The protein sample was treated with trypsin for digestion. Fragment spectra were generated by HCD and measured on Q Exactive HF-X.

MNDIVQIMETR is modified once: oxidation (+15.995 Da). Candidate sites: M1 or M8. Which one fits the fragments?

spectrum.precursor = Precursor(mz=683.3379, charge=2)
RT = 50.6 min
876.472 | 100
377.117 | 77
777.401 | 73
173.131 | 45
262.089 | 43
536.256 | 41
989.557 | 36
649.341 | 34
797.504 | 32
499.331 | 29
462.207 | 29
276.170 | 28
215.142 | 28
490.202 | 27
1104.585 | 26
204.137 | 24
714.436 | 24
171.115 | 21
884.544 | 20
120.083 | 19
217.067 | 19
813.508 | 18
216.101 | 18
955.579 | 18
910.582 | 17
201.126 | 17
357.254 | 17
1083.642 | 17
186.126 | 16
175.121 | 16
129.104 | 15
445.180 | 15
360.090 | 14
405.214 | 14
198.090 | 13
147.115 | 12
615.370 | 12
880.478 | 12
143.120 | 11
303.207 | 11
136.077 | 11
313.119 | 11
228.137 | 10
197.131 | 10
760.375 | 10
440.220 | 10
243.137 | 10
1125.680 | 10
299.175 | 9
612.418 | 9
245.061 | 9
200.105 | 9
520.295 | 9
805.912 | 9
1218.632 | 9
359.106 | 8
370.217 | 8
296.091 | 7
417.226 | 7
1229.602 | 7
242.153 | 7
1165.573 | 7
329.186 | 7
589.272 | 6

The location is M1: M[Oxidation]NDIVQIMETR. The ions b3+ at 377.117, y6+ at 777.401 and y7+ at 876.472 fit M1 and not M8.

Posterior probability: 99%
Peak identities: 175.121 -> y1+; 198.090 -> b2-CH4SO+; 228.137 -> internal VQ; 242.153 -> internal QI; 245.061 -> b2-NH3+; 262.089 -> b2+; 276.170 -> y2+; 313.119 -> b3-CH4SO+; 359.106 -> b3-H2O+; 360.090 -> b3-NH3+; 377.117 -> b3+; 405.214 -> y3+; 462.207 -> a4+; 490.202 -> b4+; 536.256 -> y4+; 589.272 -> b5+; 649.341 -> y5+; 760.375 -> y6-NH3+; 777.401 -> y6+; 876.472 -> y7+; 989.557 -> y8+; 1104.585 -> y9+; 1218.632 -> y10+